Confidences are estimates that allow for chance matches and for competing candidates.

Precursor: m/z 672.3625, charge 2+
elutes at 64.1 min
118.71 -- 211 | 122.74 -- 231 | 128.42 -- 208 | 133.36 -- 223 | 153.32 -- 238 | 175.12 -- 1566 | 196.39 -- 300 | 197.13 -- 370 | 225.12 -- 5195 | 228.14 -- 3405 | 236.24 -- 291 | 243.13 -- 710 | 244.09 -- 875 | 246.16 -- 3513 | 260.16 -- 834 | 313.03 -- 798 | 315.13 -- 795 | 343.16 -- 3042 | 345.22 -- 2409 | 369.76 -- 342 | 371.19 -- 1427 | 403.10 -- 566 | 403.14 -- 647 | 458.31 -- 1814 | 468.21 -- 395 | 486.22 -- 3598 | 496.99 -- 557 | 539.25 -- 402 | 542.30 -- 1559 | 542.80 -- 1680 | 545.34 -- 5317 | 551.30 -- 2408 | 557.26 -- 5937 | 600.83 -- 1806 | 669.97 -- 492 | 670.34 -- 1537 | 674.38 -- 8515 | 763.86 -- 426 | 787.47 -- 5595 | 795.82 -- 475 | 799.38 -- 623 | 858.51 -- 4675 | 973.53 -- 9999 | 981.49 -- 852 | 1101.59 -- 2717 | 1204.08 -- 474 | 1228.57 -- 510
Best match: (ac)-TVQDALESLVAR (high)
Modifications: acetylation on the N-terminus
Elemental formula: C57H98N16O21
Calculated monoisotopic mass: 1342.7092 Da
Precursor mass error: +0.9 ppm
Share of listed intensity explained: 91%
Backbone bonds with an ion: 11 of 11
From protein: Ubiquitin carboxyl-terminal hydrolase 10 (USP10, Q14694)
Protein positions: 642-653
Interpreted peaks: 175.12 = y1; 246.16 = y2; 345.22 = y3; 458.31 = y4; 545.34 = y5; 674.38 = y6; 787.47 = y7; 858.51 = y8; 973.53 = y9; 1101.59 = y10; 551.30 = y10(2+); 600.83 = y11(2+); 243.13 = b2; 371.19 = b3; 486.22 = b4; 557.26 = b5; 670.34 = b6; 799.38 = b7; 542.30 = y10-H2O(2+); 225.12 = b2-H2O; 468.21 = b4-H2O; 539.25 = b5-H2O; 981.49 = b9-H2O; 228.14 = internal VQ; 244.09 = internal QD; 315.13 = internal QDA; 343.16 = internal VQD; 542.80 = y10-H2O(2+)+i

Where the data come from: Source organism: Homo sapiens. The sample was digested using trypsin. Dissociation method: HCD.